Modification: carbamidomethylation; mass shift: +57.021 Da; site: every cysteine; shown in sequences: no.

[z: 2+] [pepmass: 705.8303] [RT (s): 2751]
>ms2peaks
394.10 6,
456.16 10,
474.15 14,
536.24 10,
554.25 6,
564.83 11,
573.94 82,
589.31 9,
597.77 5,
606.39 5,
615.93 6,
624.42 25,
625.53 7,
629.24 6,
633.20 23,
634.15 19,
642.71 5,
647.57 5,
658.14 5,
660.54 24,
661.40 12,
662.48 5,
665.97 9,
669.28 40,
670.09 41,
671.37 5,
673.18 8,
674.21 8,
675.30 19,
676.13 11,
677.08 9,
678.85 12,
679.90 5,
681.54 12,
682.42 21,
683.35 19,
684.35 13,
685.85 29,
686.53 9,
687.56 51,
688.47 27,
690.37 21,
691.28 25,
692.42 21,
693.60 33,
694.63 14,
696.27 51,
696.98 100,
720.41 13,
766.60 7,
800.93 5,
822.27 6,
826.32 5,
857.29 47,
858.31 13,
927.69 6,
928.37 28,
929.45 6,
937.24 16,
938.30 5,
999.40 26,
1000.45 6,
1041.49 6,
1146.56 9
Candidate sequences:
1. YTFAAHMDGTYK(+6.02), probability 0.99
Modifications: a heavy SILAC label on K12
Chemical formula: C58[13C]6H89N15O19S
Theoretical neutral mass: 1409.6381 Da
Bond coverage: 8 of 11
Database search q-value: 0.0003
Protein match: Transmembrane emp24 domain-containing protein 2 (Tmed2, Q9R0Q3)
Position in protein: 80-91
Species: Mus musculus
Precursor neutral mass: 1409.646 Da
Order not fixed by the main ion series: G9-K12
Peak assignments: 394.10 b3-H2O, 456.16 y4-H2O, 474.15 y4, 536.24 b5-H2O, 554.25 b5, 573.94 y10++, 589.31 y5, 624.42 y11++, 673.18 b6-H2O, 691.28 b6, 696.98 parent-H2O++, 822.27 b7, 857.29 y7, 858.31 y7 13C, 928.37 y8, 929.45 y8 13C, 937.24 b8, 938.30 b8 13C, 999.40 y9, 1000.45 y9 13C, 1146.56 y10

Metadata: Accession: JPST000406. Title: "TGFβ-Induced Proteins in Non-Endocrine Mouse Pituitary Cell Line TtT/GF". Sample species: Mus musculus. Proteolysis was carried out with trypsin. Mass spectrometer used: LTQ Orbitrap. Low-resolution MS/MS; allow 0.5 m/z on fragment masses.